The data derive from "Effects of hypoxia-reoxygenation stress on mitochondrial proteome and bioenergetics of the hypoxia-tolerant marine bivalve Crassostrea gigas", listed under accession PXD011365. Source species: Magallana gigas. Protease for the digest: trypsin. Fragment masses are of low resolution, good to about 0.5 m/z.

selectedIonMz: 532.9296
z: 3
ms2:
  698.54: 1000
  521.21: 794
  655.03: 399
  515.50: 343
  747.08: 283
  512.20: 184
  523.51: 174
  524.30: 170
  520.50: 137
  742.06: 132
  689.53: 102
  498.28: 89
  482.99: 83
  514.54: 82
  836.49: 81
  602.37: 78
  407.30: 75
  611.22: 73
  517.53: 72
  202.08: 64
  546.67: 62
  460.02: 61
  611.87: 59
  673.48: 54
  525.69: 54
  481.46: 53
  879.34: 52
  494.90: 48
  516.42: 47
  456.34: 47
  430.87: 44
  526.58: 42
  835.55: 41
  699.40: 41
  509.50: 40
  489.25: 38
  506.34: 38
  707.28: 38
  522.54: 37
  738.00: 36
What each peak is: 202.08 -> b(2), 430.87 -> y(7)++, 456.34 -> y(4), 481.46 -> y(8)++, 498.28 -> b(9)-H2O++, 655.03 -> y(11)++, 689.53 -> y(12)-H2O++, 698.54 -> y(12)++, 742.06 -> y(13)++
Plausible peptides:
- NSSSEMTFEKPALR (almost certain, 99%)
Mass error: +3.5 ppm
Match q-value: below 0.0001
Residues whose order the peaks leave open: S4-M6, F8-K10, P11-R14